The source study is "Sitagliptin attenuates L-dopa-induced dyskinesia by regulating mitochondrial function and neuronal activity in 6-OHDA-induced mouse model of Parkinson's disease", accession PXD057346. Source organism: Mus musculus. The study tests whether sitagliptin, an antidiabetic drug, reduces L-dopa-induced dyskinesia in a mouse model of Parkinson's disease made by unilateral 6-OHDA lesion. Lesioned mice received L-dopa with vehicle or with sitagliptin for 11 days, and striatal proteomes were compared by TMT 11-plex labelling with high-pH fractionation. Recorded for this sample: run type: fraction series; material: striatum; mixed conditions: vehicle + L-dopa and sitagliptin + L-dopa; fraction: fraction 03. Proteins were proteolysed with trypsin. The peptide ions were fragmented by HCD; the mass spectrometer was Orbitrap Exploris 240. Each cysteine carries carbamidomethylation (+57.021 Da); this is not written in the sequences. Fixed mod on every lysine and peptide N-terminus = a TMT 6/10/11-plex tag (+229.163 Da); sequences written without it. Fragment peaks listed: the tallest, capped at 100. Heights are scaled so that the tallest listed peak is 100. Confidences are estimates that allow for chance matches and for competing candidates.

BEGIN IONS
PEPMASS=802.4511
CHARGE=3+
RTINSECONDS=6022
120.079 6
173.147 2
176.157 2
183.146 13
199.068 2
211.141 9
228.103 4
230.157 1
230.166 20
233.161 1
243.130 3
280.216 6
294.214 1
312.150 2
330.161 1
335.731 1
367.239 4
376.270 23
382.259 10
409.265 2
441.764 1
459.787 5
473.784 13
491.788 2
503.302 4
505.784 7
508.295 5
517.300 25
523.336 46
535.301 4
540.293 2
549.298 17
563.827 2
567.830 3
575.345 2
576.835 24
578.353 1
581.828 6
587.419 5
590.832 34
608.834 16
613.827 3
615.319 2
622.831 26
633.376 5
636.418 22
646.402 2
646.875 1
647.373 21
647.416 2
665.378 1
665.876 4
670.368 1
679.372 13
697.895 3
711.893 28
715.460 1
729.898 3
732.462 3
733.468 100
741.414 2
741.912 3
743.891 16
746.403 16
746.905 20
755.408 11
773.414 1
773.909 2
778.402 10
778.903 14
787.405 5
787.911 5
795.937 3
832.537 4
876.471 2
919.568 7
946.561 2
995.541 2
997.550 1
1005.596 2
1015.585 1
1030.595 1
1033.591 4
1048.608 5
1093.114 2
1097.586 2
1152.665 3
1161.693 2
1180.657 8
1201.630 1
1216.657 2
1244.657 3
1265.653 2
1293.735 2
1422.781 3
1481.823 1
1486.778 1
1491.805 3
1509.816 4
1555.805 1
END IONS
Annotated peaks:
ion	m/z
y1 +K	376.270
y2 +F	523.336
y3 +L	636.418
y4 +P	733.468
y4^2	367.239
y5 +V	832.537
y6 +S	919.568
y7 +E	1048.608
y8 +I	1161.693
b1 +K	587.419
b1^2	294.214
b4^2 +M[Oxidation]FE	505.784
b5 +S	1097.586
b5^2	549.298
b6 +F	1244.657
b6^2	622.831
b7^2 +I	679.372
b8 +E	1486.778
b8^2	743.891
b9^2 +S	787.405
y4-H2O	715.460
y7-H2O	1030.595
b4-CH4SO	946.561
b5-CH4SO	1033.591
b5-H2O^2	540.293
b6-CH4SO	1180.657
b6-H2O^2	613.827
b7-CH4SO	1293.735
b7-H2O^2	670.368
b8-CH4SO	1422.781
b9-CH4SO	1509.816
b9-H2O	1555.805
b9-H2O^2	778.402
a6	1216.657
internal-PL-CO	183.146
internal-PL	211.141
internal-IE	243.130
internal-IES-H2O	312.150
internal-IES	330.161
F immonium	120.079
whole tag	230.166
b9-H2O^2 13C	778.903
b9^2 13C	787.911
Rank 1: KM[Oxidation]FESFIESVPLFK (confidence 99%)
Modified residues: oxidation on M2; Monoisotopic mass: 2404.3685 Da; Precursor mass error: -15.4 ppm; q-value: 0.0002; Measured neutral mass: 2404.331 Da; Residues whose order the peaks leave open: M2-E4